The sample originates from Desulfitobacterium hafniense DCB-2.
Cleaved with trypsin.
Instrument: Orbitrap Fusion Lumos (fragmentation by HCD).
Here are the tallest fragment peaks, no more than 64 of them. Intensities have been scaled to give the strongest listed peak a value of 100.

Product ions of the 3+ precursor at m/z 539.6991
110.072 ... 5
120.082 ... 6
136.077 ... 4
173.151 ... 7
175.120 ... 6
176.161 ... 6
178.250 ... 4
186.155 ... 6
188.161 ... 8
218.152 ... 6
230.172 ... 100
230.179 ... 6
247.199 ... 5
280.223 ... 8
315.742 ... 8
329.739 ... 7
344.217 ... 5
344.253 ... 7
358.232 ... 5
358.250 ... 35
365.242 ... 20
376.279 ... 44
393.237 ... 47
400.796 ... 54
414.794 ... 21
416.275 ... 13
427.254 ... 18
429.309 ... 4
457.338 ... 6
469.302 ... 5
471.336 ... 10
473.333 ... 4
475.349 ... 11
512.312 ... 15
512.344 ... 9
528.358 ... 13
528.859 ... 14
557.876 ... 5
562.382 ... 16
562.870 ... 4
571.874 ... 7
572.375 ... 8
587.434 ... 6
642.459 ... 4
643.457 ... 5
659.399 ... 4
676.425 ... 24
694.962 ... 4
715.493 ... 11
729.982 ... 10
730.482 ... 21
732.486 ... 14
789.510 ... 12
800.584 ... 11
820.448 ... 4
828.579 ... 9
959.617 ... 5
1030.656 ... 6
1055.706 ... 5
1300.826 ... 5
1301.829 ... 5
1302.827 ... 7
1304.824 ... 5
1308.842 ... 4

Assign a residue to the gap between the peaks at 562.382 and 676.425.
Here the gap is 114.043, a match for asparagine (N) with its residue mass of 114.043.

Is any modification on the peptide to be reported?
Yes, it has a TMT 6/10/11-plex tag on the N-terminus, a TMT 6/10/11-plex tag on K1 and a TMT 6/10/11-plex tag on K9.

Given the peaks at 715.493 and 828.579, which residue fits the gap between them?
Gap 113.086: leucine or isoleucine (L/I), residue mass 113.084.

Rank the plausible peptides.
(+229.16)-K(+229.16)AGIINSVK(+229.16) - near certain

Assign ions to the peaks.
tag ion at 230.172 | y1 at 376.279 | b3²⁺ at 358.250 | y4 at 676.425 | b4²⁺ at 414.794 | y3 at 562.382 | b6²⁺+i at 528.859 | b6²⁺ at 528.358 | y5 at 789.510 | y2 at 475.349 | b3 at 715.493 | a4 at 800.584 | b5²⁺ at 471.336 | b4 at 828.579 | b7²⁺+i at 572.375 | b2²⁺ at 329.739 | b7²⁺ at 571.874 | b1 at 587.434 | y2-H2O at 457.338 | y8 at 1030.656 | b6 at 1055.706 | y7 at 959.617 | y4-NH3 at 659.399 | b7-H2O²⁺ at 562.870

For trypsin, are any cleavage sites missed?
Missed after K1; count 1.

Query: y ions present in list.
y1, y2, y3, y4, y5, y7 and y8.

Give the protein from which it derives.
Transcriptional regulator, BadM/Rrf2 family (Dhaf_1145, B8G0Y9), residues 51 to 59.

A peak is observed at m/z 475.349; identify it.
The signal at m/z 475.349 is annotated y2: the last 2 residues (VK), charge 1+.